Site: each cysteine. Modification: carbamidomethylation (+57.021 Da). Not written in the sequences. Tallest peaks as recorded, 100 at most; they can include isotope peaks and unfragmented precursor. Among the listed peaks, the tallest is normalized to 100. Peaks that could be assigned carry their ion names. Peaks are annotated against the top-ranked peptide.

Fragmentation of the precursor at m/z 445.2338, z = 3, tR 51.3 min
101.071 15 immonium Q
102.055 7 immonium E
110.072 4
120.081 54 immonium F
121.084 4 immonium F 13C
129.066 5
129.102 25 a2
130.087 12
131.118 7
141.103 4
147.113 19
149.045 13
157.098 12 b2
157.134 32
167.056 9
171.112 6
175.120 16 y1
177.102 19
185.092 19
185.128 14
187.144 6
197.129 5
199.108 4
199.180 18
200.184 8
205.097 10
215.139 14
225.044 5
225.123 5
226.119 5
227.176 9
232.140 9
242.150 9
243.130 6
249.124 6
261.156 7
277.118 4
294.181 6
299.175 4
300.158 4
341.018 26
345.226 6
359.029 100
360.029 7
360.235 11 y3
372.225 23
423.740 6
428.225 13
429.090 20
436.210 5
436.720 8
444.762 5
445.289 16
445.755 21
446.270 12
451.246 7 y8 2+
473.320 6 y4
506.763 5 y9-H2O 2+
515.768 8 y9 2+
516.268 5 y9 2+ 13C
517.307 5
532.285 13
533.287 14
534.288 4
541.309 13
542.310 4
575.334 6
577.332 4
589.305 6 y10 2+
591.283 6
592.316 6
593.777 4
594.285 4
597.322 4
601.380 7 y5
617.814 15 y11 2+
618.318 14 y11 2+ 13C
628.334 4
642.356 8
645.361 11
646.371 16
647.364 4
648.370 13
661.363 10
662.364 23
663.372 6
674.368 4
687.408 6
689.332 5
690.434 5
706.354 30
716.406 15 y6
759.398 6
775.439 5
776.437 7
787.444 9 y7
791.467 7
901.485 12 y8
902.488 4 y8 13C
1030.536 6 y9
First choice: VGFENADQIGKR (secure)
Error: +0.7 ppm
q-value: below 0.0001

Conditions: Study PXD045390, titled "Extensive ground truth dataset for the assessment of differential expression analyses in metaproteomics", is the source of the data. Proteins were digested with trypsin. MS/MS on Orbitrap Exploris 480, fragmentation by HCD.